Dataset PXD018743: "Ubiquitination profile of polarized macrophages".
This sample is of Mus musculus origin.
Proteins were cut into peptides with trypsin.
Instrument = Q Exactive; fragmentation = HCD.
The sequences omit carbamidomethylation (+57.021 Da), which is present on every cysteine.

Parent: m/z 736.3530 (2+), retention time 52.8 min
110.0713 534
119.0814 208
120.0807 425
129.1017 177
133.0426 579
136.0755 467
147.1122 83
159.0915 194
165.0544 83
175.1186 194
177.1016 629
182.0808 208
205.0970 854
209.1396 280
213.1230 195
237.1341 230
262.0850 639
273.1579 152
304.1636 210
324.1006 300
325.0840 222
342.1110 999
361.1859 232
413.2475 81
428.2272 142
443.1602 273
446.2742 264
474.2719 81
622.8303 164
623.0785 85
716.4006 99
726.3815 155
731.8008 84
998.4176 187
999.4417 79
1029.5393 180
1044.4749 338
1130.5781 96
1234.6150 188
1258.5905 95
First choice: GFVGLK[GG]NAGATCY (prob. 99%)
Calculated monoisotopic mass: 1470.6925 Da; Error: -0.7 ppm; Explained intensity: 65%; Observed mass: 1470.691 Da; Cleavage: one end was not made by the enzyme; Order taken from the database: G1-F2, N7-A10
Peak labels: 182.0808 y1, 342.1110 y2, 443.1602 y3, 998.4176 y8, 205.0970 b2, 304.1636 b3, 361.1859 b4, 474.2719 b5, 716.4006 b6, 1029.5393 b10, 1130.5781 b11, 324.1006 y2-H2O, 177.1016 a2, 446.2742 a5, 262.0850 int. TC, 413.2475 int. GLK[GG], 428.2272 int. K[GG]NA, 120.0807 imm(F), 133.0426 imm(C(cam)), 136.0755 imm(Y)